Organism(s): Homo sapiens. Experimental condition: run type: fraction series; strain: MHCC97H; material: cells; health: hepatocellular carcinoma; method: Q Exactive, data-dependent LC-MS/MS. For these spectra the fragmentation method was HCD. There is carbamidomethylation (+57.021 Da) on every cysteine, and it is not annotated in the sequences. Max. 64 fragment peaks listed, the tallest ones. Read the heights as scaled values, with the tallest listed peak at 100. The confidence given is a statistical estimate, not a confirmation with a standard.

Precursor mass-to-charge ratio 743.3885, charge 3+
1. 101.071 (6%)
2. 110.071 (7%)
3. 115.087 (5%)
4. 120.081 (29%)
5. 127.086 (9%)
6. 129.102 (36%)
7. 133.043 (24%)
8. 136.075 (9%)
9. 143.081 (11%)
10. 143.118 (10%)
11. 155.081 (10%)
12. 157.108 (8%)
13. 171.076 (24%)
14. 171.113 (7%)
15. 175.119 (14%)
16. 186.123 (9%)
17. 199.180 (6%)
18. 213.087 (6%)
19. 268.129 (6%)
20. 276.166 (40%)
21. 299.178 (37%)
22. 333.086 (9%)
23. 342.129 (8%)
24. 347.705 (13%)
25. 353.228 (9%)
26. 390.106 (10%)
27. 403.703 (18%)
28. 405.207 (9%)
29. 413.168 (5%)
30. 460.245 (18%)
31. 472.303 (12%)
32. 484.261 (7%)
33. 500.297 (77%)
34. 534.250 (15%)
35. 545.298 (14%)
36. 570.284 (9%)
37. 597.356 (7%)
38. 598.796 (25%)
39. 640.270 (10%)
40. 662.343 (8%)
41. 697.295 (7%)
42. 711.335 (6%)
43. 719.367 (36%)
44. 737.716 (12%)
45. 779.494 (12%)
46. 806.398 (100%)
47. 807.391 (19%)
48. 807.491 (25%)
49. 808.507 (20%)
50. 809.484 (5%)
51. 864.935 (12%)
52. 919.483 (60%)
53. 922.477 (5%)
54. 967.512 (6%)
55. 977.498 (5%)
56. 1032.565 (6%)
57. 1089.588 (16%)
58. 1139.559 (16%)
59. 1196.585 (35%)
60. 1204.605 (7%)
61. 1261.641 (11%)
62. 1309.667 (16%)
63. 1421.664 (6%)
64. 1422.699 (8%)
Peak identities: 175.119 -> y1+, 276.166 -> y2+, 405.207 -> y3+, 534.250 -> y4+, 662.343 -> y5+, 719.367 -> y6+, 806.398 -> y7+, 403.703 -> y7++, 919.483 -> y8+, 460.245 -> y8++, 1032.565 -> y9+, 1089.588 -> y10+, 545.298 -> y10++, 1204.605 -> y11+, 1261.641 -> y12+, 1421.664 -> y13+, 711.335 -> y13++, 864.935 -> y16++, 353.228 -> b3+, 500.297 -> b4+, 299.178 -> b5++, 347.705 -> b6++, 807.491 -> b7+, 967.512 -> b8+, 484.261 -> b8++, 1139.559 -> b10+, 570.284 -> b10++, 1196.585 -> b11+, 598.796 -> b11++, 1309.667 -> b12+, 157.108 -> y1-H2O+, 472.303 -> a4+, 779.494 -> a7+, 737.716 -> prec-NH3+++, 143.118 -> int. GL-CO, 171.113 -> int. GL, 186.123 -> int. GK, 333.086 -> int. CGD, 390.106 -> int. CGDG, 640.270 -> int. PPLCGD, 120.081 -> immonium F, 133.043 -> immonium C(cam)
Candidate: RPVFPPLCGDGLLSGKEETR
Confidence: confident
Molecular formula: C97H158N28O30S
Precursor mass error: +0.8 ppm